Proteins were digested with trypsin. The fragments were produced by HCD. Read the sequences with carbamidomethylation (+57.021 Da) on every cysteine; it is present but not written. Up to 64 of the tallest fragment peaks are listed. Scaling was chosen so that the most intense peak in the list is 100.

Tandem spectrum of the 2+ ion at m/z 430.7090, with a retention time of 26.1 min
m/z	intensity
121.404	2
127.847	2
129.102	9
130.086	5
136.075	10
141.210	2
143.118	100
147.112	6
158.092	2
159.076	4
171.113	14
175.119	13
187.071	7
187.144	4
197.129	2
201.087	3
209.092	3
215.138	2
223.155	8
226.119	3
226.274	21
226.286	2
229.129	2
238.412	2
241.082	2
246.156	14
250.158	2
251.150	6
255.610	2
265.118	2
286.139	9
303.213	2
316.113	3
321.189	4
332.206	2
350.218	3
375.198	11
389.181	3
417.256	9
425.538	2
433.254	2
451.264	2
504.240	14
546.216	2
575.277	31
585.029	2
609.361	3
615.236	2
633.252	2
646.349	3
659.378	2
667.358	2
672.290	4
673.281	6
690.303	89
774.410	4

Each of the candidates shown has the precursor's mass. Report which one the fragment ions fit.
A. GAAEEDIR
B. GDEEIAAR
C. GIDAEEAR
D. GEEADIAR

GIDAEEAR, listed as C. The counts of b and y ions that match are 1 for A, 2 for B, 8 for C and 4 for D.

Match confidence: 99%
Interpreted peaks: y(1) +R (175.119) | y(2) +A (246.156) | y(3) +E (375.198) | y(4) +E (504.240) | y(5) +A (575.277) | y(6) +D (690.303) | b(2) +GI (171.113) | b(3) +D (286.139) | y(1)-NH3 (158.092) | y(2)-NH3 (229.129) | y(6)-H2O (672.290) | y(6)-NH3 (673.281) | a(2) (143.118) | DA-CO internal (159.076) | DA internal (187.071) | AE internal (201.087) | DAE internal (316.113)